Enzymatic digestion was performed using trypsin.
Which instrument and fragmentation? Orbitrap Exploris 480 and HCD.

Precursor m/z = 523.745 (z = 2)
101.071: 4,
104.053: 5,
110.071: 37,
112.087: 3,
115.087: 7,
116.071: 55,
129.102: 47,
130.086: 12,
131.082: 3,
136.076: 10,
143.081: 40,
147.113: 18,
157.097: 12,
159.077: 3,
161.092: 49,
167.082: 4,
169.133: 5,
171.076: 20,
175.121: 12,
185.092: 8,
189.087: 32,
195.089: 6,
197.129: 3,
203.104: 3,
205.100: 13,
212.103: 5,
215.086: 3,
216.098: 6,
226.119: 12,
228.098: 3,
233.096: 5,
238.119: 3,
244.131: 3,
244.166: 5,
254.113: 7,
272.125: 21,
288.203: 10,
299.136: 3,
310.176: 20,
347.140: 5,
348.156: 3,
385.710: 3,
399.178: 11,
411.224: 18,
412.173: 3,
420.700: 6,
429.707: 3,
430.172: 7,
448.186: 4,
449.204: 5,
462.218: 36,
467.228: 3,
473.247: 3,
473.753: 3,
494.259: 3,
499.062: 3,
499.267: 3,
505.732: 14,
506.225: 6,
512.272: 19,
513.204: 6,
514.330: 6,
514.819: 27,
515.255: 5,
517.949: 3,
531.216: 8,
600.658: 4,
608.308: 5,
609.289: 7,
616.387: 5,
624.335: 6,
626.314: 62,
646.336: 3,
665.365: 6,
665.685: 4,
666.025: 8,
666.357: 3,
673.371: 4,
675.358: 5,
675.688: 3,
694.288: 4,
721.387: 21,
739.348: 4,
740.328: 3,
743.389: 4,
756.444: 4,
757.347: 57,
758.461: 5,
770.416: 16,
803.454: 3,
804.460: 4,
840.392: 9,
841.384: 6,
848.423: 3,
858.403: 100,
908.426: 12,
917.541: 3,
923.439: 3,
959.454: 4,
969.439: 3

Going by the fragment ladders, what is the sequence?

A neutral mass of 1045.475 Da follows from the precursor at m/z 523.745 with charge 2+.

From the C-terminus, the y series, with water plus one proton (19.018) as its origin:
y1 147.113: +128.095 = K
y2 310.176: +163.063 = Y
y3 411.224: +101.048 = T
y4 512.272: +101.048 = T
y5 626.314: +114.042 = N
y7 858.403: +232.089 = a gap that fits M + T (order open)
y8 959.454: +101.051 = T
Last y ion to whole peptide (MH+): 87.03 = S

That gives ST(232.089 Da)NTTYK; these steps do not settle the rest.

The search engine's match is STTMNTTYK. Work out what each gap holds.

TM accounts for the 232.089 gap (calc. 232.088).
Peptide mass: 1045.475 Da (calculated).

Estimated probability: 0.99
Fragment ions: 858.403 [y7], 626.314 [y5], 161.092 [a2], 129.102 [y1-H2O], 189.087 [b2], 272.125 [b3-H2O], 310.176 [y2], 171.076 [b2-H2O], 512.272 [y4], 147.113 [y1], 411.224 [y3], 205.100 [internal-TM-CO], 130.086 [y1-NH3], 136.076 [Imm-Y], 840.392 [y7-H2O], 185.092 [internal-TT-H2O], 609.289 [y5-NH3], 216.098 [internal-NT], 841.384 [y7-NH3], 420.700 [y7-H2O++], 104.053 [Imm-M], 233.096 [internal-TM], 608.308 [y5-H2O], 347.140 [internal-TMN], 959.454 [y8], 739.348 [y6-H2O], 448.186 [internal-TTMN], 203.104 [internal-TT], 429.707 [y7++], 740.328 [y6-NH3], 494.259 [y4-H2O], 215.086 [internal-TM-H2O]
Probable second peptide in the scan: VPQPPPGPEK, 2+, precursor 523.29. Ions: 197.129 [b2], 624.335 [y6], 673.371 [b7], 721.387 [y7], 770.416 [b8]